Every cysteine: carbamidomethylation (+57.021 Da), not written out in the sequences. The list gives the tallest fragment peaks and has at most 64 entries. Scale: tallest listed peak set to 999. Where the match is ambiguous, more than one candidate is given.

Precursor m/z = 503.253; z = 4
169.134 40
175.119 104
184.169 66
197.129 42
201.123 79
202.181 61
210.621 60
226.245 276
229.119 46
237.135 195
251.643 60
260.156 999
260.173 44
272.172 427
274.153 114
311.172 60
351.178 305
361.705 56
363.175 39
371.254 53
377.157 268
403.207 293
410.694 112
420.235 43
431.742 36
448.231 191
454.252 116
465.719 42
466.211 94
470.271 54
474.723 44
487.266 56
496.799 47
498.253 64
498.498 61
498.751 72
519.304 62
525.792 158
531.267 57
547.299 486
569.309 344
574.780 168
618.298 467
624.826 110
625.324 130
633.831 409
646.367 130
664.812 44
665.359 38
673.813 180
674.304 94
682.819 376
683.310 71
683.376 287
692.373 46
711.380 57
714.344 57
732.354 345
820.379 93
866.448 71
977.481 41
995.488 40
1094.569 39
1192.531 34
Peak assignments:
* 175.119 = y1
* 272.172 = y2
* 820.379 = y6
* 410.694 = y6++
* 474.723 = y7++
* 531.267 = y8++
* 574.780 = y9++
* 618.298 = y10++
* 682.819 = y11++
* 732.354 = y12++
* 237.135 = b2
* 351.178 = b3
* 448.231 = b4
* 547.299 = b5
* 274.153 = b5++
* 646.367 = b6
* 361.705 = y6-H3PO4++
* 465.719 = y7-H2O++
* 466.211 = y7-NH3++
* 525.792 = y9-H3PO4++
* 569.309 = y10-H3PO4++
* 633.831 = y11-H3PO4++
* 673.813 = y11-H2O++
* 674.304 = y11-NH3++
* 420.235 = a4
* 519.304 = a5
* 498.751 = precursor-H2O++++
* 169.134 = int. PV-CO
* 197.129 = int. PV
* 201.123 = int. SI
* 229.119 = int. VE
* 311.172 = int. NPV
Best hit: VHNPVVESSIQPQRS[+79.9663]PR - almost certain, 99%
Formula: C82H137N28O29P
Matched intensity: 59%
Cleavages seen: 12 of 16

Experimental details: In terms of species, the sample is from Arabidopsis thaliana. Sample details: strain: Col-0; genotype: wild type; material: root; treatment: abscisic acid (ABA); dose: 50 µM; time: 0 min; extract: phosphopeptide enrichment (HAMMOC). The peptides result from digestion with trypsin. Spectra were acquired by HCD fragmentation; the instrument was Q Exactive.